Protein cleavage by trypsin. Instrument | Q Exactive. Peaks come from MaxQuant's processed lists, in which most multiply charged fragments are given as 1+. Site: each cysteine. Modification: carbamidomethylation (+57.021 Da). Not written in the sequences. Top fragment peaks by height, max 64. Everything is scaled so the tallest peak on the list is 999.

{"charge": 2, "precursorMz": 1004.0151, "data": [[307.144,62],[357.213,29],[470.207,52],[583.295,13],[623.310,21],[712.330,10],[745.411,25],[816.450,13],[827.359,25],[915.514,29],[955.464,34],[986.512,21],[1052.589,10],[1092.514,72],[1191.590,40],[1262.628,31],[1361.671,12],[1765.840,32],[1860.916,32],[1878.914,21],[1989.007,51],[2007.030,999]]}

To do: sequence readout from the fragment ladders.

Converting the precursor at m/z 1004.0151 (2+) to neutral mass gives 2006.016 Da.

y-ion series, C-terminus onward, starting at 19.018 (water plus a proton):
y2 307.144: +288.126 = possibly C(+57.02) + K
y3 470.207: +163.063 = Y
y4 583.295: +113.088 = L/I
y5 712.330: +129.035 = E
y6 827.359: +115.029 = D
y7 955.464: +128.105 = K
y8 1092.514: +137.050 = H
y9 1191.590: +99.076 = V
y10 1262.628: +71.038 = A
y? 1765.840: +503.212 = a gap (residues unknown)
y? 1878.914: +113.074 = L/I
MH+ - last y ion: 128.11 = K

Start at 1.007 (a proton) and follow the b series from the N-terminus:
b? 357.213: +356.206 = a gap (residues unknown)
b? 745.411: +388.198 = a gap (residues unknown)
b? 816.450: +71.039 = A
b? 915.514: +99.064 = V
b? 1052.589: +137.075 = H
b? 1860.916: +808.327 = a gap (residues unknown)
Last b ion to whole peptide (MH+, less water): 128.10 = K

b 357.213 plus y 1765.840 differs from the neutral mass plus two protons by 115.02 = D
b 1860.916 plus y 307.144 differs from the neutral mass plus two protons by 160.03 = C(+57.02)

Reading, N- to C-terminus: KLD[388.198]AVHKDELYCK (unresolved stretches are given as masses). Leu and Ile weigh the same, so both are written L.

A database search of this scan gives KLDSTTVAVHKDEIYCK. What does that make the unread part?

388.198 = STTV (calculated 388.196)
The whole peptide comes to 2006.014 Da, against 2006.016 measured.

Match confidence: confident, 99%
Ion assignments: 2007.030: parent, 1092.514: y8, 307.144: y2, 470.207: y3, 1191.590: y9, 955.464: y7, 1860.916: b16, 1765.840: y15, 1262.628: y10, 915.514: b9, 357.213: b3, 827.359: y6, 745.411: b7, 623.310: y10-NH3 2+, 1878.914: y16, 816.450: b8, 583.295: y4, 1361.671: y11, 1052.589: b10, 712.330: y5